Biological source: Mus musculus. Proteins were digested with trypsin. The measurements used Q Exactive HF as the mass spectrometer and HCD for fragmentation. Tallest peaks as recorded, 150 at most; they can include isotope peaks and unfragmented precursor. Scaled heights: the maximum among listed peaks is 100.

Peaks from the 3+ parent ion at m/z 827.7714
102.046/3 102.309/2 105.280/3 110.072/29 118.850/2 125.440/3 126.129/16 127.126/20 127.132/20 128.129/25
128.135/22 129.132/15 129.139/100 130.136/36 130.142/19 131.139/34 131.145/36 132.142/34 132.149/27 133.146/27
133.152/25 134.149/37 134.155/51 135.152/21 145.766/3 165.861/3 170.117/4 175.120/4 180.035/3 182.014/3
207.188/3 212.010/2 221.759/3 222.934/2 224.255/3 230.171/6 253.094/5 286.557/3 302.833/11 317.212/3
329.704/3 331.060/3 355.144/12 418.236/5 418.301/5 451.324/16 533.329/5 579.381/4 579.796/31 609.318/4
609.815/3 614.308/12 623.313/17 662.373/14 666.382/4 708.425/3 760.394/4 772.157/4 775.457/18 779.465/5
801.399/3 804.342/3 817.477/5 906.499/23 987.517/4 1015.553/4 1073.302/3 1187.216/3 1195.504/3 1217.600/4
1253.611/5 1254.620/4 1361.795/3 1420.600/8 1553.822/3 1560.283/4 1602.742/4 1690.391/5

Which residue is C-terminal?
That is lysine (K).

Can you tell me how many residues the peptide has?
Number of residues: 16.

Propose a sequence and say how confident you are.
(tmtpro)-IDEIMHDSIQDTAEQK(tmtpro) (prob. 99%)

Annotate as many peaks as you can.
129.139: tag reporter, 134.155: tag reporter, 134.149: tag reporter, 130.136: tag reporter, 131.145: tag reporter, 132.142: tag reporter, 131.139: tag reporter, 579.796: b7 2+, 110.072: H immonium, 133.146: tag reporter, 132.149: tag reporter, 128.129: tag reporter, 133.152: tag reporter, 906.499: b5, 128.135: tag reporter, 135.152: tag reporter, 127.126: tag reporter, 127.132: tag reporter, 130.142: tag reporter, 775.457: b4, 623.313: b8 2+, 451.324: y1, 126.129: tag reporter, 129.132: tag reporter, 662.373: b3, 614.308: b8-H2O 2+, 533.329: b2, 779.465: y4, 418.301: b1, 253.094: internal HD, 579.381: y2, 801.399: b11 2+, 708.425: y3

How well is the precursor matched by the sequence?
The error is +8.4 ppm, given a calculated m/z of 827.7644.

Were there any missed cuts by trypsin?
Missed sites: 0.

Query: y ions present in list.
y1, y2, y3 and y4.